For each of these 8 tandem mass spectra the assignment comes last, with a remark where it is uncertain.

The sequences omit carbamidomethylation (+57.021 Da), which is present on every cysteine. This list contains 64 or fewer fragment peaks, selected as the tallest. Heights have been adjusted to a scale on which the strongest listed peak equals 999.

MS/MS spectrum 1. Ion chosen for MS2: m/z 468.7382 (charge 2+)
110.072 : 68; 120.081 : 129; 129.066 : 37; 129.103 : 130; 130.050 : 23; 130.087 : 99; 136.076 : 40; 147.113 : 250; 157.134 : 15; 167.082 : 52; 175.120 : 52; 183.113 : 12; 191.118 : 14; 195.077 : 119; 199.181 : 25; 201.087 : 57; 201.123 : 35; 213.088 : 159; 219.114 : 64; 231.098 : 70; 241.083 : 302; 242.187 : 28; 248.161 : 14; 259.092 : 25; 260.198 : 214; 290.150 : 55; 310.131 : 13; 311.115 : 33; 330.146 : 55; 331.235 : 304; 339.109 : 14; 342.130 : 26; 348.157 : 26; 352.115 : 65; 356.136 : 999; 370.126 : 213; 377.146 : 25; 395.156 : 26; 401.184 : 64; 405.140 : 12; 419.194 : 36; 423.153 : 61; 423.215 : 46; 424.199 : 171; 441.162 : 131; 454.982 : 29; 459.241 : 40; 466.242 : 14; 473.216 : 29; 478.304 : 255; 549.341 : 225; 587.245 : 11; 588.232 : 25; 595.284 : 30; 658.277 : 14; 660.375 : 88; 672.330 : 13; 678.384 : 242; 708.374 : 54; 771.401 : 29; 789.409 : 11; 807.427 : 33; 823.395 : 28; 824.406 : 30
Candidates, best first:
#1 Q(deam)EEAFALK: confident
Modified residues: deamidation on Q1
From protein: Putative ATP-dependent RNA helicase DHX57 (DHX57, Q6P158)
Order not fixed by the main ion series: none
Marked peaks: 120.081 = immonium F; 129.103 = y1-H2O; 130.087 = y1-NH3; 147.113 = y1; 191.118 = internal AF-CO; 201.087 = internal EA; 219.114 = internal AF; 231.098 = a2; 241.083 = b2-H2O; 242.187 = y2-H2O; 259.092 = b2; 260.198 = y2; 290.150 = internal AFA; 330.146 = internal EAF-H2O; 331.235 = y3; 348.157 = internal EAF; 370.126 = b3-H2O; 419.194 = internal EAFA; 441.162 = b4-H2O; 478.304 = y4; 549.341 = y5; 588.232 = b5-H2O; 660.375 = y6-H2O; 678.384 = y6; 789.409 = y7-H2O; 807.427 = y7

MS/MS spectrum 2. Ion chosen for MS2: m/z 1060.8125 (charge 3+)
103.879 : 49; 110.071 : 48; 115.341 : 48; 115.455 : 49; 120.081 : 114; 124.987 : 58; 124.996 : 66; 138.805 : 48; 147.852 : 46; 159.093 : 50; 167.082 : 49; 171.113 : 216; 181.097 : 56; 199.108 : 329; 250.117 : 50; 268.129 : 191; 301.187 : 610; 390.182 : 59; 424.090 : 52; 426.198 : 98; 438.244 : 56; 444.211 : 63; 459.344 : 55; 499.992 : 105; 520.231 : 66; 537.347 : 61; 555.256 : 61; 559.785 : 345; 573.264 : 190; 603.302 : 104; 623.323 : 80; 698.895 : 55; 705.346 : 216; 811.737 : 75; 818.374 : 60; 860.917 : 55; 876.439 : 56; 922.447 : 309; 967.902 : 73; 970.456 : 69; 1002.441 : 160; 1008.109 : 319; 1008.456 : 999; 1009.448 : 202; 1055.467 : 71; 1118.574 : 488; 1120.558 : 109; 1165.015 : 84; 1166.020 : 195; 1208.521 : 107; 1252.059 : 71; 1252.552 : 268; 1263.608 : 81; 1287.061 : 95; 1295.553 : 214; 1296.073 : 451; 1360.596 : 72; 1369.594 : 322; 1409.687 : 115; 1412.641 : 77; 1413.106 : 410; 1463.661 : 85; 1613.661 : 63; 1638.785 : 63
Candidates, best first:
#1 GTPTSFSSSSSTDWDLDFGSPVGNQGQHPGK: fairly confident
Modified residues: none
From protein: Protein KRBA1 (KRBA1, A5PL33)
Order not fixed by the main ion series: G1-T4, S10-D17, F18-G19, P21-V22, G23-Q25, G26-Q27, P29-K31
Marked peaks: 110.071 = immonium H; 120.081 = immonium F; 159.093 = immonium W; 301.187 = y3; 426.198 = b5-H2O; 438.244 = y4; 444.211 = b5; 559.785 = y11++; 573.264 = b6-H2O; 603.302 = y12++; 623.323 = y6; 705.346 = y14++; 922.447 = y9; 1118.574 = y11; 1165.015 = y22++; 1208.521 = y23++; 1252.059 = y24++; 1287.061 = y25-NH3++; 1295.553 = y25++; 1360.596 = y26-NH3++; 1409.687 = y14; 1412.641 = y27++

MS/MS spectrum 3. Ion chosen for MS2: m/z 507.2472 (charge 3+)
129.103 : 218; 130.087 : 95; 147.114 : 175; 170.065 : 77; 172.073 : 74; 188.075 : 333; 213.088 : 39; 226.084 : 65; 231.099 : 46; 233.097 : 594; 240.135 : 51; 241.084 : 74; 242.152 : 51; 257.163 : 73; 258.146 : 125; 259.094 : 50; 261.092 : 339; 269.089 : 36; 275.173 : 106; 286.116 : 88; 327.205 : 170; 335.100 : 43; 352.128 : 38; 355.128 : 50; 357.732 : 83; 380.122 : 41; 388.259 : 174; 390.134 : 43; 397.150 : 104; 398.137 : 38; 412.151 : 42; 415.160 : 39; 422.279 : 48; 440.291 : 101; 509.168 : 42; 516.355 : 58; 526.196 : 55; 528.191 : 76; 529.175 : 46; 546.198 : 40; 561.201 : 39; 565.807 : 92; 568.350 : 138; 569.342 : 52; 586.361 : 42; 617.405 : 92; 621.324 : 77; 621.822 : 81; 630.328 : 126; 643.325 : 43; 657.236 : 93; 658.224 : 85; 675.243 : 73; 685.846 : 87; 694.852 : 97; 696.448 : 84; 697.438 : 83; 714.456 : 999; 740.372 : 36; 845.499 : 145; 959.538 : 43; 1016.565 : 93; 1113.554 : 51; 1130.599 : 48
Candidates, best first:
#1 MEENGNMPTKLQK: confident
Modified residues: none
From protein: EP300-interacting inhibitor of differentiation 3 (EID3, Q8N140)
Order not fixed by the main ion series: none
Marked peaks: 129.103 = y1-H2O; 130.087 = y1-NH3; 147.114 = y1; 172.073 = internal NG; 231.099 = internal EE-CO; 233.097 = a2; 241.084 = internal EE-H2O; 242.152 = internal LQ; 257.163 = y2-H2O; 258.146 = y2-NH3; 259.094 = internal EE; 261.092 = b2; 275.173 = y2; 286.116 = internal NGN; 327.205 = internal PTK; 357.732 = y6++; 388.259 = y3; 390.134 = b3; 415.160 = internal ENGN; 440.291 = internal PTKL; 516.355 = y4; 561.201 = b5; 565.807 = y10++; 568.350 = internal PTKLQ; 617.405 = y5; 621.324 = y11-H2O++; 621.822 = y11-NH3++; 630.328 = y11++; 657.236 = b6-H2O; 658.224 = b6-NH3; 675.243 = b6; 685.846 = y12-H2O++; 694.852 = y12++; 696.448 = y6-H2O; 714.456 = y6; 845.499 = y7; 959.538 = y8; 1016.565 = y9; 1130.599 = y10

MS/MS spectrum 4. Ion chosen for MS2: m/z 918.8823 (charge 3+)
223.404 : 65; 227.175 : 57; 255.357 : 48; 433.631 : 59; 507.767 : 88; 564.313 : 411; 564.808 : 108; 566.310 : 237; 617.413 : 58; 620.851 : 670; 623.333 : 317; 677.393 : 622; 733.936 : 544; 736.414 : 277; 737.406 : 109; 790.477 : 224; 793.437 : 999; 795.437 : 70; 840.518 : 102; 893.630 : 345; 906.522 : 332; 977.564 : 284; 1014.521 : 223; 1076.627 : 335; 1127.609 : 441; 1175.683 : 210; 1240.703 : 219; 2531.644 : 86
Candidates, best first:
#1 IPSIATGM(ox)VGALLLLLVVALGIGLFMR: fairly confident
Modified residues: oxidation on M8
From protein: Epidermal growth factor receptor (EGFR, P00533)
Order not fixed by the main ion series: I1-A11, L24-R27
Marked peaks: 227.175 = internal LL; 566.310 = y4; 623.333 = y5; 736.414 = y6; 793.437 = y7; 906.522 = y8; 977.564 = y9; 1014.521 = b11; 1076.627 = y10; 1127.609 = b12; 1175.683 = y11; 1240.703 = b13

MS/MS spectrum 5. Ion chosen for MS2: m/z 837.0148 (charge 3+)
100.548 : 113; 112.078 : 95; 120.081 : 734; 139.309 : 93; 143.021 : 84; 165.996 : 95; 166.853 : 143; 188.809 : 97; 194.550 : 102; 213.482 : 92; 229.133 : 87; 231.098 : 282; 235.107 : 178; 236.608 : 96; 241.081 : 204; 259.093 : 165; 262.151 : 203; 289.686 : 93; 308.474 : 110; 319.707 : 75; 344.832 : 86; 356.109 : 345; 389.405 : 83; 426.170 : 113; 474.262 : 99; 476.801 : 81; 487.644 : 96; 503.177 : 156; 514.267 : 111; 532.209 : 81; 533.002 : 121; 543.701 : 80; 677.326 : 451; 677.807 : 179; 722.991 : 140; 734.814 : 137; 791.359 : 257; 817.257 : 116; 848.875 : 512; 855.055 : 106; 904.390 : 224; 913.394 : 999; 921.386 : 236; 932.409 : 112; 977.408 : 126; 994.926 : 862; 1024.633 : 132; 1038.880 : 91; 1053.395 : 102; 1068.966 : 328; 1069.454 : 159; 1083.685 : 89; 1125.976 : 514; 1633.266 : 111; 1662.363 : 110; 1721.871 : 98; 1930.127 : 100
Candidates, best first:
#1 EEDFYEDLDRFEEN(deam)GTQESR: fairly confident
Modified residues: deamidation on N14
From protein: Guanylate cyclase soluble subunit beta-1 (GUCY1B1, Q02153)
Order not fixed by the main ion series: D3-F4, D9-E12, E13-N14, G15-E18, S19-R20
Marked peaks: 120.081 = immonium F; 231.098 = a2; 241.081 = b2-H2O; 259.093 = b2; 262.151 = y2; 356.109 = b3-H2O; 503.177 = b4-H2O; 677.326 = y6; 734.814 = y12++; 791.359 = y13++; 848.875 = y14++; 904.390 = y15-H2O++; 913.394 = y15++; 921.386 = y8; 994.926 = y16++; 1125.976 = y18++

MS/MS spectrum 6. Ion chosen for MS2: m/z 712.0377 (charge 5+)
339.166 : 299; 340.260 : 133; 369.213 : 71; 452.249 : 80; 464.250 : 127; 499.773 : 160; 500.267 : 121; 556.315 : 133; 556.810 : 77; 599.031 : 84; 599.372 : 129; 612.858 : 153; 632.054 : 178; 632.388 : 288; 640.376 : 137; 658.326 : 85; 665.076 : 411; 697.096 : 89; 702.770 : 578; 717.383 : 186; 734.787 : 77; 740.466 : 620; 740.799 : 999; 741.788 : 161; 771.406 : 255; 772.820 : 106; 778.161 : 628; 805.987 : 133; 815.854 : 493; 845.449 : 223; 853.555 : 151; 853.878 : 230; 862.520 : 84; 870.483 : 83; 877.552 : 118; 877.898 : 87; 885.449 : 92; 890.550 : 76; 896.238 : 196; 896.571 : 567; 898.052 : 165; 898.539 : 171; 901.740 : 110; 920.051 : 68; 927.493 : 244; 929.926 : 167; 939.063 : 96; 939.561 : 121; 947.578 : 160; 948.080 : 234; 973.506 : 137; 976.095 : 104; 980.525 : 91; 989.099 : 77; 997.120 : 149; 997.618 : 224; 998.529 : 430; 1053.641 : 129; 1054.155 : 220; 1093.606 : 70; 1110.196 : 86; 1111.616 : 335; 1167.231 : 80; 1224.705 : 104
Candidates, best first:
#1 IPSIATGMVGALLLLLVVALGIGLFMRRRHIVR: fairly confident
Modified residues: none
From protein: Epidermal growth factor receptor (EGFR, P00533)
Order not fixed by the main ion series: I1-G7, G21-R33
Marked peaks: 340.260 = internal LLL; 369.213 = internal PSIA; 599.031 = y15+++; 632.054 = y16+++; 632.388 = y16+++ M+1; 640.376 = b7; 665.076 = y17+++; 702.770 = y18+++; 740.466 = y19+++; 740.799 = y19+++ M+1; 771.406 = b8; 778.161 = y20+++; 805.987 = y13++; 815.854 = y21+++; 853.555 = y22+++; 862.520 = y14++; 870.483 = b9; 896.238 = y24+++; 896.571 = y24+++ M+1; 898.052 = y15++; 927.493 = b10; 939.063 = y16-NH3++; 939.561 = y16-NH3++ M+1; 947.578 = y16++; 948.080 = y16++ M+1; 980.525 = b11-H2O; 997.120 = y17++; 997.618 = y17++ M+1; 998.529 = b11; 1053.641 = y18++; 1093.606 = b12-H2O; 1110.196 = y19++; 1111.616 = b12; 1224.705 = b13

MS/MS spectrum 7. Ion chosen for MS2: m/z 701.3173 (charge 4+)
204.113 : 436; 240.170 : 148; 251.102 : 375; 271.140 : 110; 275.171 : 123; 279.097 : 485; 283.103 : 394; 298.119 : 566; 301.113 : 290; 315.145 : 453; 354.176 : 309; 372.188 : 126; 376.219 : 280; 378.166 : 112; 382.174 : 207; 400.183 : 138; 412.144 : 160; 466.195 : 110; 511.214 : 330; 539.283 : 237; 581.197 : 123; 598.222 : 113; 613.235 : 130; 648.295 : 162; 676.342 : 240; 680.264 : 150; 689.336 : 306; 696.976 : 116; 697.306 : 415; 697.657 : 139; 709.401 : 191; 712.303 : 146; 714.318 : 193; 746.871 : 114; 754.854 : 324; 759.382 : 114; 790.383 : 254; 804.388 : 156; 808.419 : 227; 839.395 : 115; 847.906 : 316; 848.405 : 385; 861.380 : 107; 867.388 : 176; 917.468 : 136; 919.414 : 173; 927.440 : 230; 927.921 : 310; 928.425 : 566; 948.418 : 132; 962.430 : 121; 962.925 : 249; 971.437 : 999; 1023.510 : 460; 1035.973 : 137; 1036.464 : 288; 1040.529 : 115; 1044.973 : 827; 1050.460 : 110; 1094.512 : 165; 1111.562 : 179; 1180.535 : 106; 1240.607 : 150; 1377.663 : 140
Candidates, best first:
#1 WQEGNVFSCSVMHEALHNHYTQK: tentative
#2 WQQGN(deam)VFSCSVMHEALHNHYTQK: doubtful
#3 WQQ(deam)GNVFSCSVMHEALHNHYTQK: doubtful
Marked peaks, assuming the first: 271.140 = internal GNV; 275.171 = y2; 283.103 = internal EGN-H2O; 298.119 = b2-NH3; 301.113 = internal EGN; 315.145 = b2; 376.219 = y3; 400.183 = internal EGNV; 539.283 = y4; 598.222 = b5-NH3; 676.342 = y5; 689.336 = y11++; 696.976 = y17+++; 714.318 = b6; 754.854 = y12++; 790.383 = y6; 804.388 = y13++; 839.395 = y14-NH3++; 847.906 = y14++; 848.405 = y14++ M+1; 861.380 = b7; 919.414 = y15-NH3++; 927.440 = y7; 927.921 = y15++; 928.425 = y15++ M+1; 948.418 = b8; 962.430 = y16-H2O++; 962.925 = y16-NH3++; 971.437 = y16++; 1023.510 = y8-NH3; 1035.973 = y17-H2O++; 1036.464 = y17-NH3++; 1040.529 = y8; 1044.973 = y17++; 1094.512 = y18++; 1111.562 = y9; 1240.607 = y10; 1377.663 = y11

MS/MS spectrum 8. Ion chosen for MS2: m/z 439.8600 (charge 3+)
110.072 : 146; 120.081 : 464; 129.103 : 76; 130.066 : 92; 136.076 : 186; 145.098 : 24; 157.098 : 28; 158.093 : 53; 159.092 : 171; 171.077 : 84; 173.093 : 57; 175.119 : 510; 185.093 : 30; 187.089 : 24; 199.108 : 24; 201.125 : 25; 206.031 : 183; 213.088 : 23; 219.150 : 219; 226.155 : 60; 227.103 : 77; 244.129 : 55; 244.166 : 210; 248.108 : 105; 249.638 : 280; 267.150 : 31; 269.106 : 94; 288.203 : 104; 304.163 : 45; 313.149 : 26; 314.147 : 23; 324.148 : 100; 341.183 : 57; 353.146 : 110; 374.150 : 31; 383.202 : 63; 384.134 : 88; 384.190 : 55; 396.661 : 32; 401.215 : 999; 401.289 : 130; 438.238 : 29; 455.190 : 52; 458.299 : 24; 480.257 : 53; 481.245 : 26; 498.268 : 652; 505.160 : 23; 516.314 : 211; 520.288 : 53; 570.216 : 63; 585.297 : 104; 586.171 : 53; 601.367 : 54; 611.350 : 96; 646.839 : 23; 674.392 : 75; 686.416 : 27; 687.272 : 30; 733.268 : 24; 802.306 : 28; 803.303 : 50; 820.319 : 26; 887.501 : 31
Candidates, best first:
#1 N(deam)MHWYSPPER: fairly confident
Modified residues: deamidation on N1
From protein: Claudin domain-containing protein 1 (CLDND1, Q9NY35)
Order not fixed by the main ion series: N1-H3
Marked peaks: 110.072 = immonium H; 136.076 = immonium Y; 157.098 = internal SP-CO; 158.093 = y1-NH3; 159.092 = immonium W; 175.119 = y1; 185.093 = internal SP; 199.108 = internal PE-CO; 227.103 = internal PE; 249.638 = y4++; 269.106 = internal MH; 304.163 = y2; 324.148 = internal HW; 383.202 = y3-H2O; 384.134 = b3; 384.190 = y3-NH3; 401.215 = y3; 455.190 = internal MHW; 480.257 = y4-H2O; 481.245 = y4-NH3; 498.268 = y4; 570.216 = b4; 585.297 = y5; 802.306 = b6-H2O; 820.319 = b6

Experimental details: The specimen is from Homo sapiens. Enzyme: trypsin. Tandem mass spectra were obtained by HCD.